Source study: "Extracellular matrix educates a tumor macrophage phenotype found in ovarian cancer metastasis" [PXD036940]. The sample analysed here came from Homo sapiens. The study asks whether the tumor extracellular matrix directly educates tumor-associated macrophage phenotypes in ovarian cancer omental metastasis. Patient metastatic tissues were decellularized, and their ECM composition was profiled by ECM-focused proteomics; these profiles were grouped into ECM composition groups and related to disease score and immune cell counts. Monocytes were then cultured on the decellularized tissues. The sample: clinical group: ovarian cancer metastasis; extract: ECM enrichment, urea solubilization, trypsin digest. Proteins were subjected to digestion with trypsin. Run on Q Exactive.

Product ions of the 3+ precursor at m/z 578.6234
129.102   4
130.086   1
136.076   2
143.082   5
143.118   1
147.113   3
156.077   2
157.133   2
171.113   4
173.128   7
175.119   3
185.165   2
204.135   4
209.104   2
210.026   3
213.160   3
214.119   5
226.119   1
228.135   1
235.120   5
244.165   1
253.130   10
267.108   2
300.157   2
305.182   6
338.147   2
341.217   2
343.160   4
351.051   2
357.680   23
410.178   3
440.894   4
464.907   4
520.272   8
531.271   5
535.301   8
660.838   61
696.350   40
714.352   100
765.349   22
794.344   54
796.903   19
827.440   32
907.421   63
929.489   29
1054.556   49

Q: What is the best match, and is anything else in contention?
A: (carb)-VAEAHENIIHGSGATGK [good, 90%]

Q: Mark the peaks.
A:
129.102: y1-H2O
130.086: y1-NH3
143.082: b1
147.113: y1
204.135: y2
209.104: internal AH
214.119: b2
228.135: internal NI
267.108: internal HE
305.182: y3
338.147: internal EAH
341.217: internal NII
343.160: b3
357.680: y8^2
520.272: y6
660.838: y13^2
696.350: y14^2
714.352: y8
794.344: b7
827.440: y9
907.421: b8
1054.556: y11